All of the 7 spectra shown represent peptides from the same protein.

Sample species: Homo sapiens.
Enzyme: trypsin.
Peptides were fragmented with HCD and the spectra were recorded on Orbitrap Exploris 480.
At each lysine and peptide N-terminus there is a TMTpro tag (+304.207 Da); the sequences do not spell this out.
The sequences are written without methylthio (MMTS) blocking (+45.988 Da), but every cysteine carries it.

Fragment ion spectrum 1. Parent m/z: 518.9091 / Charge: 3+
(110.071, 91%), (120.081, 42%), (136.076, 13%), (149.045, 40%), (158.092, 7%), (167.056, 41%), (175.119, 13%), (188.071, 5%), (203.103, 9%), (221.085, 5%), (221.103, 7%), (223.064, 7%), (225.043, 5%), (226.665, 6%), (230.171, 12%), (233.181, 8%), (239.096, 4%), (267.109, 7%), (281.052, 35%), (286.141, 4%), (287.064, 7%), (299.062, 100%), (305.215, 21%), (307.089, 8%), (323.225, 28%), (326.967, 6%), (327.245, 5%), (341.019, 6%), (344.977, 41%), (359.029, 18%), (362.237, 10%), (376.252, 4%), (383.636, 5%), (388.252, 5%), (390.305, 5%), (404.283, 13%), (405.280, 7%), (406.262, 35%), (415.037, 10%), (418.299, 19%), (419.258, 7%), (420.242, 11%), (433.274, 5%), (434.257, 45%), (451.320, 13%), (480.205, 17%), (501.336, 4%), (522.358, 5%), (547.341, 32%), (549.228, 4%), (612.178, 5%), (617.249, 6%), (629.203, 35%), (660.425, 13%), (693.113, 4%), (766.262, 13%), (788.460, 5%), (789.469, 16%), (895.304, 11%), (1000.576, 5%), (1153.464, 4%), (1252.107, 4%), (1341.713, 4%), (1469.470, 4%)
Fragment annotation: 110.071 immonium H, 158.092 y1-NH3, 175.119 y1, 305.215 cleaved tag, 307.089 y2-NH3, 383.636 y6^2, 406.262 a1, 434.257 b1, 480.205 y4, 547.341 b2, 612.178 y5-NH3, 629.203 y5, 660.425 b3, 766.262 y6, 789.469 b4, 895.304 y7
Matches:
1) ELLEHCGVCR, probability 0.99

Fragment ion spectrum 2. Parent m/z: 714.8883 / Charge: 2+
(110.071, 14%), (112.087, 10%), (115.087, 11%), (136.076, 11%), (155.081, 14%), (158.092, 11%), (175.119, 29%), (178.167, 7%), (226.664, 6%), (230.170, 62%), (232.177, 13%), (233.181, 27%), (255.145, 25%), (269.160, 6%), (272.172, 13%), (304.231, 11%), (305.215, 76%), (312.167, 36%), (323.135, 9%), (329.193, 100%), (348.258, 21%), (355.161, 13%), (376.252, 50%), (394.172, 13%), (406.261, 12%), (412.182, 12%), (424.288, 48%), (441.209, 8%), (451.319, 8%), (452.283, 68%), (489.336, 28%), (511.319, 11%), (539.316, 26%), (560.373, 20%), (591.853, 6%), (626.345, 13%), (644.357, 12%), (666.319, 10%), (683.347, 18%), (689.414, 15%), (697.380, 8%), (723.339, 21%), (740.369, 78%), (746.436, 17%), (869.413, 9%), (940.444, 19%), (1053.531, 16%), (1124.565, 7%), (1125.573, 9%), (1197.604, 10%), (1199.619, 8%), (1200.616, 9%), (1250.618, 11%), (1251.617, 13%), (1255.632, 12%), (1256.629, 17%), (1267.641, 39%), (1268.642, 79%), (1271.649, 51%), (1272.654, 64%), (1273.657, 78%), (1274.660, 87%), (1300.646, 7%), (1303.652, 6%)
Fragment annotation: 112.087 immonium R-NH3, 158.092 y1-NH3, 175.119 y1, 255.145 y2-NH3, 272.172 y2, 305.215 cleaved tag, 312.167 y3-NH3, 329.193 y3, 348.258 a1, 355.161 int AEGP, 376.252 b1, 412.182 int PGAEG, 441.209 y4-NH3, 489.336 b2, 560.373 b3, 666.319 y7-NH3, 683.347 y7, 689.414 b4, 723.339 y8-NH3, 740.369 y8, 746.436 b5, 869.413 y9, 940.444 y10, 1053.531 y11
Matches:
1) ALAEGPGAEGPR, probability 0.99

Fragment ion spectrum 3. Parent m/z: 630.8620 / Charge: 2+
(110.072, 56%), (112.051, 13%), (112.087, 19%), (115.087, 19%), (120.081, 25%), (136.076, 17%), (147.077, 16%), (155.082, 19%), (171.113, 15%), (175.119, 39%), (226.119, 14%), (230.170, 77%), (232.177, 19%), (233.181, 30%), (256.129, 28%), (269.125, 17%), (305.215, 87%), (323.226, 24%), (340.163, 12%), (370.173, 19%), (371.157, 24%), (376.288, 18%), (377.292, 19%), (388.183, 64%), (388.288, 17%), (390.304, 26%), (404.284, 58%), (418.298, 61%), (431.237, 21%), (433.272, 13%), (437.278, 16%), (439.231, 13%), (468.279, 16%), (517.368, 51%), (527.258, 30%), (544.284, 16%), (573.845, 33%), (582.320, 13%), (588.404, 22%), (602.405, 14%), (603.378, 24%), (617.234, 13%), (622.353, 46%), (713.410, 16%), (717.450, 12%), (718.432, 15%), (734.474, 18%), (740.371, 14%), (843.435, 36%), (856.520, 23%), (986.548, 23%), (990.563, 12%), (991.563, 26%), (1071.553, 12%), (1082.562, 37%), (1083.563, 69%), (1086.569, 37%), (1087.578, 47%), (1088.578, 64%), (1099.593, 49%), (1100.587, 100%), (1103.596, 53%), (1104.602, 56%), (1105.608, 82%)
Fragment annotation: 112.087 immonium R-NH3, 256.129 int PGT, 305.215 cleaved tag, 370.173 y4-H2O, 371.157 y4-NH3, 388.183 y4, 390.304 a1, 418.298 b1, 437.278 b5^2, 517.368 b2, 527.258 y5-NH3, 544.284 y5, 588.404 b3, 622.353 precursor-NH3^2, 717.450 b4, 843.435 y8, 856.520 b5-NH3
Matches:
1) IVAERPGTN, probability 0.98

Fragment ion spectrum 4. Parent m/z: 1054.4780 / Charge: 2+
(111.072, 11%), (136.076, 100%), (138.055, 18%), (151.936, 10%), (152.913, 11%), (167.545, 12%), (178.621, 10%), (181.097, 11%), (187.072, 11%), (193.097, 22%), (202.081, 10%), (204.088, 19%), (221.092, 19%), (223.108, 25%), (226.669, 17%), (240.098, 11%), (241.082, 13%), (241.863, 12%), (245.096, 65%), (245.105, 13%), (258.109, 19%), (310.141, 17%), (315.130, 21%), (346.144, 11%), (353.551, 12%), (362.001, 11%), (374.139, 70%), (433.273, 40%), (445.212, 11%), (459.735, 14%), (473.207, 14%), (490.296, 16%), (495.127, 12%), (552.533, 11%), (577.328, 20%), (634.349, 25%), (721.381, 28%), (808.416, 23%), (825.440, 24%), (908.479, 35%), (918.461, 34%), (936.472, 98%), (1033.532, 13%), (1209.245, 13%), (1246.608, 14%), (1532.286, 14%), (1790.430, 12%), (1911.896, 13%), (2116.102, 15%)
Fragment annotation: 136.076 immonium Y, 202.081 int GSG, 223.108 y2, 315.130 int QEG, 374.139 int PM(ox)E, 433.273 b1, 473.207 int PM(ox)EV, 490.296 b2, 577.328 b3, 634.349 b4, 721.381 b5, 808.416 b6, 908.479 a7, 918.461 b7-H2O, 936.472 b7, 1033.532 b8
Matches:
1) QGSGSSQPM(ox)EVQEGYGF, probability 0.99

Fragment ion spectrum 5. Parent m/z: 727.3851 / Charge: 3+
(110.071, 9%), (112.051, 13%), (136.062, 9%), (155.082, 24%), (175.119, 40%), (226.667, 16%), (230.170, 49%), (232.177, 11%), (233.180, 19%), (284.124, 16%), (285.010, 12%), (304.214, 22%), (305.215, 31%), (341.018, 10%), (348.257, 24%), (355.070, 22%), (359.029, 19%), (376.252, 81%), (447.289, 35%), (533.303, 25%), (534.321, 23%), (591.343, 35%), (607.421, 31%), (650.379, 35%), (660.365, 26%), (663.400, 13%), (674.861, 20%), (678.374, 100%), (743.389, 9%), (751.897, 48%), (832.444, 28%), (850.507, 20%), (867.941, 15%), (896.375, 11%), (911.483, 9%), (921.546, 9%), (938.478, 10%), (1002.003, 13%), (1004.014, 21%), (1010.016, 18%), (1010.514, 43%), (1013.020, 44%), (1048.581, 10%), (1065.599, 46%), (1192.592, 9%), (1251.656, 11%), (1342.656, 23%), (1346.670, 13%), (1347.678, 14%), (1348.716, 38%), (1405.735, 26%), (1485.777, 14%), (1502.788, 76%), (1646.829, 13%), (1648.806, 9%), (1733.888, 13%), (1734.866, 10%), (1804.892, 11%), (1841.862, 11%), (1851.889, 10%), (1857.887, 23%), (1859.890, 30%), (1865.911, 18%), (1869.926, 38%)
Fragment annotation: 155.082 int PG, 175.119 y1, 284.124 int PGE, 304.214 y2^2, 305.215 cleaved tag, 348.257 a1, 376.252 b1, 447.289 b2, 533.303 y8^2, 534.321 b3, 591.343 b4, 607.421 y2, 650.379 a5, 660.365 b5-H2O, 674.861 y11^2, 678.374 b5, 743.389 y13-NH3^2, 751.897 y13^2, 832.444 b7, 850.507 y5, 911.483 b8-H2O, 921.546 y6, 1048.581 y8-NH3, 1065.599 y8, 1251.656 y10, 1348.716 y11, 1405.735 y12, 1502.788 y13, 1646.829 y15, 1733.888 y16
Matches:
1) AASGSPGPGEGSAGGEKR, probability 0.99

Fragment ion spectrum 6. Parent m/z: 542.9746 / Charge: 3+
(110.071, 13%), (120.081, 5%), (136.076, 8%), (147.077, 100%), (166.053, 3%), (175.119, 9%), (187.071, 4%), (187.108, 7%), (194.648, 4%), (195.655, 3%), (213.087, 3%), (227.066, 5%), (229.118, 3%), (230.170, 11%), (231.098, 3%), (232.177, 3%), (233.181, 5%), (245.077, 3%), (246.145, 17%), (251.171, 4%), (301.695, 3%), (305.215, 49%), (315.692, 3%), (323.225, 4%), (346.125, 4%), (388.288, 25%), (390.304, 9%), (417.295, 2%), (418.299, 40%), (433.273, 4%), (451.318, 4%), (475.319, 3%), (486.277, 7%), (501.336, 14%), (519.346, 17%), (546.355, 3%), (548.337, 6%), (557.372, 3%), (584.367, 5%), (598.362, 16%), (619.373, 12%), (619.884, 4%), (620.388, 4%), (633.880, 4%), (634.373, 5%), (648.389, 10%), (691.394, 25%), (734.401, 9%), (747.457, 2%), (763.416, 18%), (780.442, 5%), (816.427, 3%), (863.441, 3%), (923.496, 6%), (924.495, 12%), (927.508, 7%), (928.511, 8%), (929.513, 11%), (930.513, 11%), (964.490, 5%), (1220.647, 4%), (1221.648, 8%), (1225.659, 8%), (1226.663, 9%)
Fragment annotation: 147.077 y1, 187.071 int AD, 213.087 int TE-H2O, 227.066 int ED-H2O, 229.118 y2-NH3, 231.098 int TE, 245.077 int ED, 246.145 y2, 305.215 cleaved tag, 346.125 int TED, 390.304 a1, 418.299 b1, 501.336 b2-H2O, 519.346 b2, 548.337 int DK, 598.362 b5^2, 619.373 int DKA, 620.388 a3, 633.880 b6^2, 648.389 b3, 691.394 b7^2, 734.401 int DKAD, 763.416 b4
Matches:
1) LTEDKADVQ, probability 0.99

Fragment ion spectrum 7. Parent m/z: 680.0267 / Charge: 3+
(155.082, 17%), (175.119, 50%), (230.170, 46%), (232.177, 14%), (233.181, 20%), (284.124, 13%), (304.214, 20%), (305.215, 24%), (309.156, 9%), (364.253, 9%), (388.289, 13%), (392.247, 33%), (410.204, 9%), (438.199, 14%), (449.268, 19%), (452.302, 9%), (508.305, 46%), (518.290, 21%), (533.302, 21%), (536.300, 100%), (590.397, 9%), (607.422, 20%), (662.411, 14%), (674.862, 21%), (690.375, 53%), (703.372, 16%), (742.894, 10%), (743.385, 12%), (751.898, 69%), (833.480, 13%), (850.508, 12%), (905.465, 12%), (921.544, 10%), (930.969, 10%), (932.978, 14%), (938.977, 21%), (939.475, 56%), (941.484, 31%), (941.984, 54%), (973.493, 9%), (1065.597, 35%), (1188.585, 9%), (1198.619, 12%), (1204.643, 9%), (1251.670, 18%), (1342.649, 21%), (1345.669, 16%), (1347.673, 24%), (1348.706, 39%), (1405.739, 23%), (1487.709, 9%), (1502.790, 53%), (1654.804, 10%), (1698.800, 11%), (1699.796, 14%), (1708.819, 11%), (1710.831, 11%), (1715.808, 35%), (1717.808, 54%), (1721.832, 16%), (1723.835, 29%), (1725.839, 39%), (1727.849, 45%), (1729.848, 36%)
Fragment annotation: 155.082 int PG, 175.119 y1, 284.124 int PGE, 304.214 y2^2, 305.215 cleaved tag, 309.156 int PGPG, 364.253 a1, 392.247 b1, 438.199 int PGPGE, 449.268 b2, 508.305 a3, 518.290 b3-H2O, 533.302 y8^2, 536.300 b3, 590.397 y2-NH3, 607.422 y2, 674.862 y11^2, 690.375 b5, 703.372 y12^2, 742.894 y13-H2O^2, 743.385 y13-NH3^2, 751.898 y13^2, 833.480 y5-NH3, 850.508 y5, 921.544 y6, 973.493 b8, 1065.597 y8, 1188.585 b11, 1251.670 y10, 1348.706 y11, 1405.739 y12, 1502.790 y13
Matches:
1) SGSPGPGEGSAGGEKR, probability 0.99

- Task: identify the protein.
  Transcription intermediary factor 1-beta (TRIM28, Q13263).

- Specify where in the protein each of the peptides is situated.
  AASGSPGPGEGSAGGEKR (15-32), SGSPGPGEGSAGGEKR (17-32), ELLEHCGVCR (60-69), IVAERPGTN (408-416), QGSGSSQPMEVQEGYGF (435-451), ALAEGPGAEGPR (580-591), LTEDKADVQ (775-783).

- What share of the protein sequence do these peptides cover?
  Sequence coverage is 9% (75 of 835 residues).